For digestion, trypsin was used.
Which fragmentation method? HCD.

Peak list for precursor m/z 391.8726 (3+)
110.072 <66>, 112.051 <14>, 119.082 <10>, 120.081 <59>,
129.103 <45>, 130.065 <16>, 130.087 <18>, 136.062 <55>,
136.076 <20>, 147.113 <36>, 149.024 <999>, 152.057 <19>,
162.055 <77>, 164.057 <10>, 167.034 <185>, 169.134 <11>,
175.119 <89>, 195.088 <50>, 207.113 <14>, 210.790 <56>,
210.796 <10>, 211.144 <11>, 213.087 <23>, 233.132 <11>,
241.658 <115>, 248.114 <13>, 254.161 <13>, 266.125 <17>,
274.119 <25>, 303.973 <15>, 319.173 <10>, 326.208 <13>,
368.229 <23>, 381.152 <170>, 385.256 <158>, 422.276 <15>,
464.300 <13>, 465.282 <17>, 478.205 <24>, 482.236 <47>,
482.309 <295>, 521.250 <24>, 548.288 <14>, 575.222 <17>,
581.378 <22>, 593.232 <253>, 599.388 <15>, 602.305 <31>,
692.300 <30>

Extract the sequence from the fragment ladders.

The precursor ion (m/z 391.8726, charge 3+) has a neutral mass of 1172.596 Da.

The y series goes from the C-terminus, and its starting value is water plus a proton (19.018):
y1 175.119: +156.101 = R
y3 385.256: +210.137 = a mass that would fit L/I + P
y4 482.309: +97.053 = P
y5 581.378: +99.069 = V
Mass difference, last y ion to MH+: 592.23 = a stretch of undetermined residues

b-ion series, N-terminus onward, starting at 1.007 (a proton):
b2 195.088: +194.081 = a mass that would fit G + H
b3 266.125: +71.037 = A
b4 381.152: +115.027 = D
b5 478.205: +97.053 = P
b6 593.232: +115.027 = D
b7 692.300: +99.068 = V

That gives <gap 194.081>ADPDVP<gap 210.137>R; these steps do not settle the rest.

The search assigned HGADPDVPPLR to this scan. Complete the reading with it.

194.081 = HG (calculated 194.080)
210.137 = PL (calculated 210.137)
Whole peptide: calculated 1172.594 Da, measured 1172.596.

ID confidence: confident, 99%
Assigned peaks:
  110.072 H immonium
  175.119 y1
  195.088 b2
  211.144 internal PL
  213.087 internal DP
  241.658 y4^2
  248.114 b3-H2O
  266.125 b3
  368.229 y3-NH3
  381.152 b4
  385.256 y3
  464.300 y4-H2O
  465.282 y4-NH3
  478.205 b5
  482.309 y4
  575.222 b6-H2O
  581.378 y5
  593.232 b6
  692.300 b7